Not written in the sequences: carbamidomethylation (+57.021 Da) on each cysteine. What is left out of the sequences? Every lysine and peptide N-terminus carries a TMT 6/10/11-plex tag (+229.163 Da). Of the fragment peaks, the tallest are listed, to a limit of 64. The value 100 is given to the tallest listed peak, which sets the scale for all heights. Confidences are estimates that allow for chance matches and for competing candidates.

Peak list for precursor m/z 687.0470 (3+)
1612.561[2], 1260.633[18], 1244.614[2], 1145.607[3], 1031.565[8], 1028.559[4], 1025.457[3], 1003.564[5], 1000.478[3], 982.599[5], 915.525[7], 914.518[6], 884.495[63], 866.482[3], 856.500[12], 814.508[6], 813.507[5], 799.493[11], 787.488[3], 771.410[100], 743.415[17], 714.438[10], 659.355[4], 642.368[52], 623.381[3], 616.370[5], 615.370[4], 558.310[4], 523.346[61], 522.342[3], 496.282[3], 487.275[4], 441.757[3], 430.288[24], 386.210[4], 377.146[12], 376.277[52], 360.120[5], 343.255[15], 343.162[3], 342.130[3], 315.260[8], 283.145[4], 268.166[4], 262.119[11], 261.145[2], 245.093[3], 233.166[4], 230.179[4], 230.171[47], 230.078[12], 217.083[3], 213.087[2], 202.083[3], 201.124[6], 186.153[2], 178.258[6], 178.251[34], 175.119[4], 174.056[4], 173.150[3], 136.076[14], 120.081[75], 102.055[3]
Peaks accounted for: 102.055: imm E | 120.081: imm F | 136.076: imm Y | 202.083: int(ND-CO) | 213.087: int(PD) | 230.078: int(ND) | 230.171: intact tag | 262.119: int(FN) | 315.260: a1 | 342.130: int(PDE) | 343.162: int(NDI) | 343.255: b1 | 376.277: y1 | 377.146: int(FND) | 430.288: b2 | 523.346: y2 | 642.368: b4 | 743.415: a5 | 771.410: b5 | 799.493: y4 | 856.500: a6 | 866.482: b6-H2O | 884.495: b6 | 914.518: y5 | 915.525: y5 isotope | 1003.564: a7 | 1028.559: y6 | 1031.565: b7 | 1145.607: b8 | 1260.633: b9
Interpretation: ISPDELFNDIYFK
Estimated probability: 0.99
Modified residues: only the fixed ones
Formula: C92[13C]8H149N17[15N]2O27
Precursor mass error: +5.4 ppm
Matched intensity: 80%
Observed mass: 2058.119 Da
Order taken from the database: P3-D4, I10-Y11

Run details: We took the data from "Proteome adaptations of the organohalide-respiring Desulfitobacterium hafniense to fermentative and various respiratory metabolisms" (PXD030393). The sample was prepared from Desulfitobacterium hafniense DCB-2. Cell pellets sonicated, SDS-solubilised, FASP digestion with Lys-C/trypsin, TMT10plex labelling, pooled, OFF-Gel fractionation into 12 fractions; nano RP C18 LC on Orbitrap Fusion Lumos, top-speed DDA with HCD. The sample: strain: DCB-2; material: cells; extract: OFF-Gel peptide fraction; fraction: 01. Peptides were produced with trypsin as the protease. Run on Orbitrap Fusion Lumos, fragmented with HCD.